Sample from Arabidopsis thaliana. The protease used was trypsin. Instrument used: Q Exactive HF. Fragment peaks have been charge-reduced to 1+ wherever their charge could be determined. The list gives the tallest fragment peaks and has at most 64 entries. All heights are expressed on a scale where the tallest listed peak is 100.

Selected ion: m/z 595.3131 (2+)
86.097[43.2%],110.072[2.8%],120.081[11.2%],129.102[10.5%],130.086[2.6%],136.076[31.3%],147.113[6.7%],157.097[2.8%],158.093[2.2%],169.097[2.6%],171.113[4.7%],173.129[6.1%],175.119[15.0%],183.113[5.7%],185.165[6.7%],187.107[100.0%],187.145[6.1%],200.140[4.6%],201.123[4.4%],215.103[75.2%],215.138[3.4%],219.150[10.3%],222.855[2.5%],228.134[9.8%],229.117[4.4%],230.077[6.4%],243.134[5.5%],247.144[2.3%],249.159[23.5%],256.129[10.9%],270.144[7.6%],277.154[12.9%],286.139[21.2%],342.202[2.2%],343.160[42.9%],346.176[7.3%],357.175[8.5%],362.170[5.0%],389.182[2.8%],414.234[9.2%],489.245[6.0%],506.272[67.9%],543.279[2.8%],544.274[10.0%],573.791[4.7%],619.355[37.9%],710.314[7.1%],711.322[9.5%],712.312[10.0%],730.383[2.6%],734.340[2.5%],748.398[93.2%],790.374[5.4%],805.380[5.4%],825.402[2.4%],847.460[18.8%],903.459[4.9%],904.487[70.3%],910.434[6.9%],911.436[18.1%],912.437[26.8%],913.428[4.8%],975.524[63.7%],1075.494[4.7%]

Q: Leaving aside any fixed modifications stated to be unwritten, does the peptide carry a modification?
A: None.

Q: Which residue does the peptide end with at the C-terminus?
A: Arginine (R).

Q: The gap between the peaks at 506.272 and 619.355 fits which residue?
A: The observed gap, 113.083, agrees with the residue mass of leucine or isoleucine (L/I), 113.084.

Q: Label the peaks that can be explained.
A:
86.10,immonium L/I
129.10,internal GV-CO
136.08,immonium Y
157.10,internal GV
158.09,y1-NH3
169.10,internal PA
171.11,internal VA
175.12,y1
187.11,a2
201.12,internal VE-CO
215.10,b2
215.14,internal EL-CO
228.13,internal VAG
229.12,internal VE
243.13,internal EL
286.14,b3
342.20,internal VEL
343.16,b4
357.18,internal AGVE
489.25,y4-NH3
506.27,y4
619.36,y5
730.38,y6-H2O
748.40,y6
847.46,y7
904.49,y8
975.52,y9

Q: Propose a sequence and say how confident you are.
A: DVAGVELPAYR 99%

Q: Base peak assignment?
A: The peak at m/z 187.107 is the ion a2, which here means the first 2 residues (DV), charge 1+, minus CO.